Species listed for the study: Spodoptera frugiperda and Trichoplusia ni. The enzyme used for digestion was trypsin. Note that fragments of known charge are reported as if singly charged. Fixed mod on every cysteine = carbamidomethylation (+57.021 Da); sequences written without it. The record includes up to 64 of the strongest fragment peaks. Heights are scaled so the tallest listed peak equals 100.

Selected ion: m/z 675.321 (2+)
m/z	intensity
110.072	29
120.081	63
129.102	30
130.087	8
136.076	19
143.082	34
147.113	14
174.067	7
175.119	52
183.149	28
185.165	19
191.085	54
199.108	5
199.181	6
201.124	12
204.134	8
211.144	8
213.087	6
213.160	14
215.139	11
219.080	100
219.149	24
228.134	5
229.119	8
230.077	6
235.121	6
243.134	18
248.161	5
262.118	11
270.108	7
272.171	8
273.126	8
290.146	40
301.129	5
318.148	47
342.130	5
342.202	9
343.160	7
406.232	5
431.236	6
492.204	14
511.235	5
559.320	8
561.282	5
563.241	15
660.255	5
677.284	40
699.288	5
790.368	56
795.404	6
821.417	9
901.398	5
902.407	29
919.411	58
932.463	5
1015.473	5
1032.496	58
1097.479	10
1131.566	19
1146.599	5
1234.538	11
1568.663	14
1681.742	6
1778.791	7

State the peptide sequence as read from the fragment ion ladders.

The neutral mass is 1348.627 Da for the 2+ precursor at m/z 675.321.

y ladder (C-terminus first), start = water + proton (19.018):
y1 175.119: +156.101 = R
y2 290.146: +115.027 = D
y4 492.204: +202.058 = tentatively A + M, or D + S, order unknown
y5 563.241: +71.037 = A
y6 677.284: +114.043 = N
y7 790.368: +113.084 = L/I
y8 919.411: +129.043 = E
y9 1032.496: +113.085 = L/I
y10 1131.566: +99.070 = V
Delta (MH+ - last y): 218.07 = tentatively A + M(+15.99), or M + S, order unknown

b series, read from the N-terminus, starting from a proton (1.007):
b2 219.080: +218.073 = tentatively A + M(+15.99), or M + S, order unknown
b3 318.148: +99.068 = V
b4 431.236: +113.088 = L/I

Sequence with mass gaps: (218.073 Da)VLELNA(202.058 Da)DR. Mass does not tell L from I, so L stands for either.

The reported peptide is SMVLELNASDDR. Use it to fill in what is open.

Gap 218.073 -> SM (218.073)
Gap 202.058 -> SD (202.059)
Calculated mass 1348.629 Da; observed 1348.627 Da.

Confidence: 0.99
Explained peaks: [(219.080, "b2"), (1032.496, "y9"), (919.411, "y8"), (790.368, "y7"), (191.085, "a2"), (175.119, "y1"), (318.148, "b3"), (677.284, "y6"), (290.146, "y2"), (1131.566, "y10"), (185.165, "internal-VL-28"), (243.134, "internal-LE"), (563.241, "y5"), (213.160, "internal-VL"), (492.204, "y4"), (215.139, "internal-LE-28"), (342.202, "internal-VLE"), (431.236, "b4"), (660.255, "y6-17"), (901.398, "y8-18"), (1015.473, "y9-17"), (228.134, "internal-LN")]